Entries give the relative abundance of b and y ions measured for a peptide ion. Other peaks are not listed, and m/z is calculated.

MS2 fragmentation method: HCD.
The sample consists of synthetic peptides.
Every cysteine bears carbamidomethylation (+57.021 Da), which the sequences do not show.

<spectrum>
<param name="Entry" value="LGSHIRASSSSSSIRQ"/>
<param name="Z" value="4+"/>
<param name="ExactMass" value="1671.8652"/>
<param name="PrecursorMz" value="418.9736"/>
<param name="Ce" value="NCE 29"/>
<mass_to_charge>147.076 171.113 208.634 252.150 258.145 295.666 303.178 303.835 332.698 361.856 368.217 395.204 411.733 416.262 455.249 472.583 498.765 503.294 508.288 509.606 520.601 542.281 585.797 590.326 664.389 677.358 822.458 909.490 996.522</mass_to_charge>
<i>0.33 0.06 0.02 0.07 0.01 0.04 0.55 0.01 0.03 0.01 0.03 0.08 0.14 0.65 0.34 0.02 0.38 1.00 0.04 0.04 0.02 0.18 0.04 0.39 0.02 0.05 0.02 0.03 0.03</i>
<annotation>"y1" "b2" "y3(2+)" "y4(2+)" "b3" "y5(2+)" "y2" "b9(3+)" "b6(2+)" "b11(3+)" "b7(2+)" "b4" "b8(2+)" "y3" "b9(2+)" "y13(3+)" "b10(2+)" "y4" "b5" "b15(3+)" "y15(3+)" "b11(2+)" "b12(2+)" "y5" "b6" "y6" "b8" "b9" "b10"</annotation>
</spectrum>

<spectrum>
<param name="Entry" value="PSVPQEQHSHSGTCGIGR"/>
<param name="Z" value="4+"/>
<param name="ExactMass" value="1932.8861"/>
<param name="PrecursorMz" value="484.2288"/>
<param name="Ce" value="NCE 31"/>
<mass_to_charge>175.119 185.092 232.140 281.642 284.160 332.166 345.224 402.246 405.523 424.530 458.213 472.722 509.272 516.238 550.918 562.277 564.265 583.941 584.767 636.292 638.314 648.797 663.324 713.318 720.346 777.347 807.378 825.874 944.437</mass_to_charge>
<i>0.04 0.20 0.14 0.08 0.11 0.04 0.07 0.42 0.02 0.08 0.07 0.04 0.06 0.09 1.00 0.28 0.07 0.07 0.12 0.03 0.04 0.05 0.09 0.09 0.08 0.05 0.10 0.32 0.03</i>
<annotation>"y1" "b2" "y2" "y5(2+)" "b3" "y6(2+)" "y3" "y4" "b11(3+)" "b12(3+)" "b13(3+)" "y9(2+)" "b5" "y10(2+)" "y15(3+)" "y5" "b10(2+)" "y16(3+)" "y11(2+)" "b12(2+)" "b6" "y12(2+)" "y6" "y13(2+)" "y7" "y14(2+)" "y8" "y15(2+)" "y9"</annotation>
</spectrum>

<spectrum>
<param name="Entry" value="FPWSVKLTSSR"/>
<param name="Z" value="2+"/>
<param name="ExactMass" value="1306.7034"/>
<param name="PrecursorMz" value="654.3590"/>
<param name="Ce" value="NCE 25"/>
<mass_to_charge>175.119 245.128 431.208 450.231 518.240 532.298 563.315 580.825 617.308 691.410 745.403 790.478 877.510 1063.589</mass_to_charge>
<i>0.04 0.23 0.07 0.15 0.07 0.74 0.20 1.00 0.08 0.34 0.05 0.13 0.36 0.37</i>
<annotation>"y1" "b2" "b3" "y4" "b4" "y9(2+)" "y5" "y10(2+)" "b5" "y6" "b6" "y7" "y8" "y9"</annotation>
</spectrum>

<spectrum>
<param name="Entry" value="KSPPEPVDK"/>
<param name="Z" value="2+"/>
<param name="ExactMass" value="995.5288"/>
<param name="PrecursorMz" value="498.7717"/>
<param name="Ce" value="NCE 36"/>
<mass_to_charge>147.113 262.140 342.682 391.208 458.261 684.356 781.409</mass_to_charge>
<i>0.40 0.21 0.20 1.00 0.42 0.39 0.91</i>
<annotation>"y1" "y2" "y6(2+)" "y7(2+)" "y4" "y6" "y7"</annotation>
</spectrum>

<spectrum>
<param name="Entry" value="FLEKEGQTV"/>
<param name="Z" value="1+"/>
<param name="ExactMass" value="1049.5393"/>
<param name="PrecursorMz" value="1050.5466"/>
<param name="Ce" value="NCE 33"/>
<mass_to_charge>261.160 390.202 518.297 647.340 661.352 704.361 790.394 832.420 933.468</mass_to_charge>
<i>0.91 0.35 0.32 1.00 0.50 0.37 0.23 0.35 0.15</i>
<annotation>"b2" "b3" "b4" "b5" "y6" "b6" "y7" "b7" "b8"</annotation>
</spectrum>

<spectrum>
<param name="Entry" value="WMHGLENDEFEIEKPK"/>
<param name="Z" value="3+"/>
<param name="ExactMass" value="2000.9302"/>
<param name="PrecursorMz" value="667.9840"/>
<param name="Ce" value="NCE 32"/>
<mass_to_charge>147.113 244.166 307.697 313.149 318.127 372.261 377.671 434.692 445.753 455.186 492.206 501.303 510.274 512.207 556.727 614.387 624.809 625.292 630.261 689.330 743.430 754.334 774.383 842.912 868.377 890.498 908.433 983.404 1019.541 1112.447 1134.568 1248.611 1259.515 1377.653 1388.558 1547.759</mass_to_charge>
<i>0.16 1.00 0.07 0.08 0.04 0.46 0.03 0.04 0.21 0.32 0.36 0.59 0.03 0.09 0.19 0.92 0.03 0.20 0.06 0.04 0.89 0.22 0.15 0.41 0.12 0.67 0.03 0.42 0.12 0.55 0.05 0.04 0.07 0.02 0.10 0.02</i>
<annotation>"y1" "y2" "y5(2+)" "b5(2+)" "b2" "y3" "b6(2+)" "b7(2+)" "y7(2+)" "b3" "b8(2+)" "y4" "y8(2+)" "b4" "b9(2+)" "y5" "y10(2+)" "b5" "b10(2+)" "y11(2+)" "y6" "b6" "y13(2+)" "y14(2+)" "b7" "y7" "y15(2+)" "b8" "y8" "b9" "y9" "y10" "b10" "y11" "b11" "y13"</annotation>
</spectrum>

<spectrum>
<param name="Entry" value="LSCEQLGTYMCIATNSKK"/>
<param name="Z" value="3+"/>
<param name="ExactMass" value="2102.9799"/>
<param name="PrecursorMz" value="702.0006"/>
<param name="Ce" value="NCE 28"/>
<mass_to_charge>147.113 201.123 577.330 618.255 648.367 687.331 743.873 761.452 807.903 872.424 921.482 952.439 995.955 1052.523 1215.586 1373.655</mass_to_charge>
<i>0.52 0.53 0.17 0.13 0.64 1.00 0.55 0.31 0.37 0.69 0.99 0.59 0.81 0.35 0.20 0.30</i>
<annotation>"y1" "b2" "y5" "b5" "y6" "y12(2+)" "y13(2+)" "y7" "y14(2+)" "y15(2+)" "y8" "y16(2+)" "y17(2+)" "y9" "y10" "y12"</annotation>
</spectrum>

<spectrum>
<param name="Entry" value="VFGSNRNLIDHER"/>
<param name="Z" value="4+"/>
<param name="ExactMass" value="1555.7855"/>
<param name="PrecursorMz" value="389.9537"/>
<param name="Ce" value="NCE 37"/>
<mass_to_charge>175.119 221.114 247.144 278.627 304.162 304.166 335.169 418.550 418.551 441.220 526.783 556.247 583.805 627.321 627.323 655.832 669.331 782.416 896.458</mass_to_charge>
<i>0.51 0.10 0.02 0.04 0.17 0.17 0.01 0.01 0.01 1.00 0.01 0.52 0.03 0.07 0.07 0.26 0.16 0.04 0.05</i>
<annotation>"y1" "y3(2+)" "b2" "y4(2+)" "y2" "b3" "y5(2+)" "y10(3+)" "b11(3+)" "y3" "y8(2+)" "y4" "y9(2+)" "y10(2+)" "b11(2+)" "y11(2+)" "y5" "y6" "y7"</annotation>
</spectrum>